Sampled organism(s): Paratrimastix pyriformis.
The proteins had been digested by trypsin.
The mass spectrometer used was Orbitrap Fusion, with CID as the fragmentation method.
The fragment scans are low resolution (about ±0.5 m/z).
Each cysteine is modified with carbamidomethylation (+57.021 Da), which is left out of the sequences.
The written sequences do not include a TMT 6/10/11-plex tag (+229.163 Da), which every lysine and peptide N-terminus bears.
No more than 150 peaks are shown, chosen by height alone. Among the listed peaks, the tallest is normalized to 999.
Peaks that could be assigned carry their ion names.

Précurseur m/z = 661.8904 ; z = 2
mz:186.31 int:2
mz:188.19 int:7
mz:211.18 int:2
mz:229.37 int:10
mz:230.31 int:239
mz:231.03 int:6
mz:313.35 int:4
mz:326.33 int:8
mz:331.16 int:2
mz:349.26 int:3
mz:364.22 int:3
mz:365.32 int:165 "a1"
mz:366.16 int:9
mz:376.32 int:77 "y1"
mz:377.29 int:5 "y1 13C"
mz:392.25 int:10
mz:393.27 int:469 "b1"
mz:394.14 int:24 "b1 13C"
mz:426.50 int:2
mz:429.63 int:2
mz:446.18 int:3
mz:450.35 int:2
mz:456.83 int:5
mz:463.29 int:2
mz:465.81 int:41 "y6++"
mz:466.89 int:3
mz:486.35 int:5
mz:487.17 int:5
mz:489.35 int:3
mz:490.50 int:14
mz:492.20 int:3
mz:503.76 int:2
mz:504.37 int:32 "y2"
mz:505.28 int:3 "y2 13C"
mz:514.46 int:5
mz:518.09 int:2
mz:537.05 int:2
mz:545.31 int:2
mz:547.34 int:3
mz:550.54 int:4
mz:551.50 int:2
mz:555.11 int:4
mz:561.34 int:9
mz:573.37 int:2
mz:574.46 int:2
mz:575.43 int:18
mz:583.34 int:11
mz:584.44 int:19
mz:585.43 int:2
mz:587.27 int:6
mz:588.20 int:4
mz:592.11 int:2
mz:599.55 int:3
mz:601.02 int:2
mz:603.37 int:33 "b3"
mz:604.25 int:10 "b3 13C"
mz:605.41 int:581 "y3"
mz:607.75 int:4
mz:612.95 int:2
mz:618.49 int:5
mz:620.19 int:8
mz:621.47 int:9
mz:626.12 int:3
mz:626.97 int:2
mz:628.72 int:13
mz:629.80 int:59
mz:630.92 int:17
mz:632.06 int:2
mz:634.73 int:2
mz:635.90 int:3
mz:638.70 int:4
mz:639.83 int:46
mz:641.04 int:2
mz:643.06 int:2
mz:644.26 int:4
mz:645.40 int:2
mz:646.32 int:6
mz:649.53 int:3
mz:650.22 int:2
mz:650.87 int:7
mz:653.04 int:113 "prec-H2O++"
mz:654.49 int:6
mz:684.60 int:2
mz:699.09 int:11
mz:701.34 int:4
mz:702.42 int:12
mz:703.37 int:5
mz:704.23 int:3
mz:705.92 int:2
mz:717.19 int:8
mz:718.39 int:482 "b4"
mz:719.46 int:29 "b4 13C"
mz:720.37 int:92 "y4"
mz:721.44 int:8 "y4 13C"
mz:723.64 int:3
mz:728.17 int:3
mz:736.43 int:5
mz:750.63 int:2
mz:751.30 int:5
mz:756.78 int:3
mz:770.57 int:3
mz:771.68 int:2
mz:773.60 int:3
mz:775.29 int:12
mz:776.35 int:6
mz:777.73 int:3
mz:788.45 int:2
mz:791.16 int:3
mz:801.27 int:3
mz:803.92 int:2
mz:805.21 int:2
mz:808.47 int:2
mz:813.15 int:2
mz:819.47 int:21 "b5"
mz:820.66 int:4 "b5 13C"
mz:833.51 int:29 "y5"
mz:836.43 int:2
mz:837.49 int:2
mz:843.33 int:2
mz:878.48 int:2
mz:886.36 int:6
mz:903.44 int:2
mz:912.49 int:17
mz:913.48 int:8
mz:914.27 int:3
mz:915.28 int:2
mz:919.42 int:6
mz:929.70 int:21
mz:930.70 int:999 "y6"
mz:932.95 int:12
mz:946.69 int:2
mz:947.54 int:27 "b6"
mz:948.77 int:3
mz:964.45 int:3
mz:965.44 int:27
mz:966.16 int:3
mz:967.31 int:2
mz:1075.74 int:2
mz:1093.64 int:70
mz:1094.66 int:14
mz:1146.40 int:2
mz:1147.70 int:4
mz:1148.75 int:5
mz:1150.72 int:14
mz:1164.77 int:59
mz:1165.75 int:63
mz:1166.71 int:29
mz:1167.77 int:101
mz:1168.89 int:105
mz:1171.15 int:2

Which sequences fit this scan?
1. YPIDTQK (confidence 99%)

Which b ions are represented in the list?
b1, b3, b4, b5 and b6.

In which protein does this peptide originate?
AP complex subunit sigma (PAPYR_1738, A0ABQ8UU79), residues 23 to 29.